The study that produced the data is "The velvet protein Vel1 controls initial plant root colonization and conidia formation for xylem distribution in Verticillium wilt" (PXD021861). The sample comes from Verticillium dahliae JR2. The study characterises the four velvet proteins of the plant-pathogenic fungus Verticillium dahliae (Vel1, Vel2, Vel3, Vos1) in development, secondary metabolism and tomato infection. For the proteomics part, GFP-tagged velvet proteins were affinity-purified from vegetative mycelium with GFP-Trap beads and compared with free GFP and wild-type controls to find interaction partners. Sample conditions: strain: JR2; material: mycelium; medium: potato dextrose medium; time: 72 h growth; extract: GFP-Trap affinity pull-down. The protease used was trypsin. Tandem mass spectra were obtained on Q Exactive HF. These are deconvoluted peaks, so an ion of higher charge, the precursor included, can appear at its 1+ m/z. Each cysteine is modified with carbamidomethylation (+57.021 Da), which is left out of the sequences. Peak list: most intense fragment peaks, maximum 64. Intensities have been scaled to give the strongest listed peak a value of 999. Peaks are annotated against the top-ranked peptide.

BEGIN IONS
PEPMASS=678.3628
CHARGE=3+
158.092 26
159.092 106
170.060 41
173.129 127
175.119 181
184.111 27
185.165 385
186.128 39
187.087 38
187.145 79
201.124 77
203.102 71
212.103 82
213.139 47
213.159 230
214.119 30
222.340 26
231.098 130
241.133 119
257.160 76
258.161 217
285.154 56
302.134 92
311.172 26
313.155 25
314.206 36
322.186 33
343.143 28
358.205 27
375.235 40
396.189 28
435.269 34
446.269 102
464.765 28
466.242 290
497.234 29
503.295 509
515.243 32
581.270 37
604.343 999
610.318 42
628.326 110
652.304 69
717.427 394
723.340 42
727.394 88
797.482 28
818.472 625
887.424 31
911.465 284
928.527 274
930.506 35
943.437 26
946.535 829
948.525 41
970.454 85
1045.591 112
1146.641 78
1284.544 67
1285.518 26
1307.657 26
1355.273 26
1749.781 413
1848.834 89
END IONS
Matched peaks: 175.119 -> y1 +R, 375.235 -> y3 +TV, 446.269 -> y4 +A, 503.295 -> y5 +G, 604.343 -> y6 +T, 717.427 -> y7 +L, 818.472 -> y8 +T, 946.535 -> y9 +Q, 1045.591 -> y10 +V, 1146.641 -> y11 +T, 213.159 -> b2 +LV, 314.206 -> b3 +T, 628.326 -> b7, 727.394 -> b8 +V, 887.424 -> b9 +C, 158.092 -> y1-17, 257.160 -> y2-17, 358.205 -> y3-17, 928.527 -> y9-18, 464.765 -> y9-18^2+, 610.318 -> b7-18, 970.454 -> b10-18, 185.165 -> a2, 173.129 -> int VT-28, 201.124 -> int VT, 203.102 -> int TE-28, 214.119 -> int GGV, 231.098 -> int TE, 285.154 -> int AGGV, 302.134 -> int TEA
Possible peptides: {"LVTEAGGVCTVQTLTGATVR": "99%"}
Formula: C85H149N25O30S | Mass error: +2.1 ppm | Intensity explained: 70% | Neutral mass: 2032.067 Da